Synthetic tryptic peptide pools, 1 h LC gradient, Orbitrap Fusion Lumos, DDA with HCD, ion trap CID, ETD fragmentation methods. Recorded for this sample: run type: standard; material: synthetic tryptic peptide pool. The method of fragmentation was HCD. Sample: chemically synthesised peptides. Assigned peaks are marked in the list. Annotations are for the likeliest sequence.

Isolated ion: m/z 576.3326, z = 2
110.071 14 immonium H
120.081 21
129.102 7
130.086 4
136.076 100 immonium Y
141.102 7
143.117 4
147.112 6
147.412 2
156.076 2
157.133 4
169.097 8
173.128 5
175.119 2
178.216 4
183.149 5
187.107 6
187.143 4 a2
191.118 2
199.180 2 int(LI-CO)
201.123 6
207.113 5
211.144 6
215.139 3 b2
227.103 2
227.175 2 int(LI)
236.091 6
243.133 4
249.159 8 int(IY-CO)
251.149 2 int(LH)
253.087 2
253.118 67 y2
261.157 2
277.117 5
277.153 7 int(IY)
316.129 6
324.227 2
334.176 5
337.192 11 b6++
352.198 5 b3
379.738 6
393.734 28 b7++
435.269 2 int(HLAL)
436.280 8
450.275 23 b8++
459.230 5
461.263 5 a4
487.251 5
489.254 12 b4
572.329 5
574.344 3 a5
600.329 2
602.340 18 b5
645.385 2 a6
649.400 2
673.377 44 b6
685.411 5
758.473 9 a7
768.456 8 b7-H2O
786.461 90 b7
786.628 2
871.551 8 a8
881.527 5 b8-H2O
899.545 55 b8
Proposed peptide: TLHHLALIYA - 0.99
Modified residues: none; Formula: C55H86N14O13; Intensity explained: 75%; Observed mass: 1150.651 Da; Cleavage: one end was not made by the enzyme